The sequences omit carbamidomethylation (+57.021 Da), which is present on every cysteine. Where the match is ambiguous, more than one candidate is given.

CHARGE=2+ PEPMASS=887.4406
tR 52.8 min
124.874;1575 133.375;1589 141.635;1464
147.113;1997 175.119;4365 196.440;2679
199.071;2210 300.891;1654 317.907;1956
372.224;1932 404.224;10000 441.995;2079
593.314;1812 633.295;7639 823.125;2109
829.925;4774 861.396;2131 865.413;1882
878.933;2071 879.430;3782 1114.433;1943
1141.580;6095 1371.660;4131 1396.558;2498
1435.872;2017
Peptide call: DTAIERNLIDNDTQR
ID confidence: highly likely, 90%
Formula: C71H120N24O29; Theoretical neutral mass: 1772.8653 Da; Precursor error: +0.8 ppm; Backbone bonds with an ion: 4 of 14; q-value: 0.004; Source protein: Desmoplakin b (LOC115591463, A0A671W225); Organism: Sparus aurata
Peak assignments:
124.874;1575[none] 133.375;1589[none] 141.635;1464[none]
147.113;1997[none] 175.119;4365[y1] 196.440;2679[none]
199.071;2210[b2-H2O] 300.891;1654[none] 317.907;1956[none]
372.224;1932[none] 404.224;10000[y3] 441.995;2079[none]
593.314;1812[none] 633.295;7639[y5] 823.125;2109[none]
829.925;4774[y14++] 861.396;2131[none] 865.413;1882[none]
878.933;2071[prec-NH3++] 879.430;3782[prec-NH3++ 13C] 1114.433;1943[none]
1141.580;6095[b10] 1371.660;4131[none] 1396.558;2498[none]
1435.872;2017[none]

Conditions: Organism of origin: Sparus aurata. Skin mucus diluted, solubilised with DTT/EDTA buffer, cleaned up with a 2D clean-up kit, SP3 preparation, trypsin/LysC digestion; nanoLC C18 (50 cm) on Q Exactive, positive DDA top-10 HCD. The sample: material: skin mucus; treatment: hypoxia. Cleaved with trypsin. Source instrument: Q Exactive.